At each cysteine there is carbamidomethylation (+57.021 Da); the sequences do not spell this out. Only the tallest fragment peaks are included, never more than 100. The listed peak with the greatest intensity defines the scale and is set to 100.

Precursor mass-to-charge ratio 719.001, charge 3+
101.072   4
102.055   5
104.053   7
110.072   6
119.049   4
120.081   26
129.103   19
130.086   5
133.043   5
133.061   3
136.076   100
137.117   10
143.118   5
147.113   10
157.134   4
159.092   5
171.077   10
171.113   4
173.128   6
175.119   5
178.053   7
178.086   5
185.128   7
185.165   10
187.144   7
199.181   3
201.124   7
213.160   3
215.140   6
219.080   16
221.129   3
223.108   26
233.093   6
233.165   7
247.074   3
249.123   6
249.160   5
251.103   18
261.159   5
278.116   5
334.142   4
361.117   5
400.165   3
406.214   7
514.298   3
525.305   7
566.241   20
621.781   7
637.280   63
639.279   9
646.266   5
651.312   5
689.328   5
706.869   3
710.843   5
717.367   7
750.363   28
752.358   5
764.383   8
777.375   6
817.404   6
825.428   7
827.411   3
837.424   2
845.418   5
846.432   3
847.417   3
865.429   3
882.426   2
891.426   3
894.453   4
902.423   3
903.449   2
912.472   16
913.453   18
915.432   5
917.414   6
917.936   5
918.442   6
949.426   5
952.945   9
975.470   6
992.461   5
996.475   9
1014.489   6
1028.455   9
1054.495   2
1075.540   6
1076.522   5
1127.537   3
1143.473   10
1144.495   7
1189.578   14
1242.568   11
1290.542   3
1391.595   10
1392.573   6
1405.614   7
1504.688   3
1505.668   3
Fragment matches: 147.113 = y1 +K, 406.214 = y3 +CV, 566.241 = y4 +C, 637.280 = y5 +A, 750.363 = y6 +I, 1028.455 = y8 +DY, 1143.473 = y9 +D, 1290.542 = y10 +F, 1391.595 = y11 +T, 1504.688 = y12 +I, 845.418 = y14^2+ +GK, 902.423 = y15^2+ +N, 952.945 = y16^2+ +T, 996.475 = y17^2+ +S, 251.103 = b2 +YS, 651.312 = b6, 764.383 = b7 +I, 865.429 = b8 +T, 1127.537 = b10 +FD, 1242.568 = b11 +D, 621.781 = b11^2+, 1405.614 = b12 +Y, 129.103 = y1-H2O, 130.086 = y1-NH3, 233.093 = b2-H2O, 334.142 = b3-H2O, 847.417 = b8-H2O, 223.108 = a2, 157.134 = int(IA-CO), 185.128 = int(IA), 187.144 = int(IT-CO), 215.140 = int(IT), 221.129 = int(TF-CO), 249.123 = int(TF), 120.081 = imm F, 133.043 = imm C(cam), 136.076 = imm Y
Proposed sequence: YSTNGKITFDDYIACCVK
Assignment confidence: 0.99
Competing matches: none found
PTMs: only the fixed ones; Chemical formula: C94H143N23O31S2; Measured neutral mass: 2153.981 Da

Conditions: The biological material was derived from Homo sapiens. Recorded for this sample: material: prostate tissue, FFPE radical prostatectomy; extract: whole cell protein extract, FASP digest; method: super-SILAC spike-in, SAX fractionation, Q Exactive. The sample was digested using trypsin. Fragmentation mode: HCD.